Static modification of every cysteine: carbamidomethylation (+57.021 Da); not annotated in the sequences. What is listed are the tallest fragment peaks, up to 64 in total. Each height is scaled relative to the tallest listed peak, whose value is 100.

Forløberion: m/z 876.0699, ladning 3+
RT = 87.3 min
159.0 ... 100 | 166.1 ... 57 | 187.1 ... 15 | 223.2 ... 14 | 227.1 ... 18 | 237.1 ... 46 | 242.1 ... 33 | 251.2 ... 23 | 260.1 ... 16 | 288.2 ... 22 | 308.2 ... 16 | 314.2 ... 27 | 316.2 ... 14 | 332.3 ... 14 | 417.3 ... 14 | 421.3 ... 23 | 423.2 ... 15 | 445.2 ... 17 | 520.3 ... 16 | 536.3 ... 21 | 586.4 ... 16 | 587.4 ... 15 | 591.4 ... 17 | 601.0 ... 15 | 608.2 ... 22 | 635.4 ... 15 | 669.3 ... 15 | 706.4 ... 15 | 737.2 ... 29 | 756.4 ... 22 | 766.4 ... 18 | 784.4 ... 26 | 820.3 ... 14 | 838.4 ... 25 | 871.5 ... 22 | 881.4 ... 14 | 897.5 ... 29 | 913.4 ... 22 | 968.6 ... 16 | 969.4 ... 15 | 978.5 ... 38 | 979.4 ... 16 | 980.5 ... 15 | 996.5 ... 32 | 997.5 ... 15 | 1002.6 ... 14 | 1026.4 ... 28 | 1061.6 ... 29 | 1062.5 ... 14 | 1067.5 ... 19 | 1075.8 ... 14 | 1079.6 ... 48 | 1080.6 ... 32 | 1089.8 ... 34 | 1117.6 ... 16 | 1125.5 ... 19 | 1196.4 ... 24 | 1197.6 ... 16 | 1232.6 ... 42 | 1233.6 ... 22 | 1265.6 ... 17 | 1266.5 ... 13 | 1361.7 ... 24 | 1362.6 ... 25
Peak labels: 166.1 (y1 +F), 237.1 (y2 +A), 586.4 (y5 +HIV), 756.4 (y7 +GI), 871.5 (y8 +D), 1002.6 (y9 +M), 1117.6 (y10 +D), 1232.6 (y11 +D), 1361.7 (y12 +E), 242.1 (b2 +LK), 978.5 (b8), 1079.6 (b9 +T), 1265.6 (b10 +W), 1089.8 (b18++), 669.3 (b6-NH3), 1061.6 (b9-H2O), 159.0 (imm. W), 979.4 (b8 isotope), 1062.5 (b9-H2O isotope), 1080.6 (b9 isotope), 1233.6 (y11 isotope), 1266.5 (b10 isotope), 1362.6 (y12 isotope)
Ranking: {"LKPESMYETWEDDMDGIHIVAF": 0.99}
Calculated mass: 2625.1767 Da; Precursor mass error: +4.2 ppm; Intensity explained: 47%; Bonds covered: 13 of 21; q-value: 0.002; Protein: Calsequestrin-1 (CASQ1, P31415); Taxon: Homo sapiens; Peptide ends: one end was not made by the enzyme

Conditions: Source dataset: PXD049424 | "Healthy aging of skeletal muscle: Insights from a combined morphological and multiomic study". Taxon: Homo sapiens. Proteins were subjected to digestion with trypsin. Fragment spectra were generated by HCD and measured on Orbitrap Fusion Lumos. Fragment masses are of low resolution, good to about 0.5 m/z.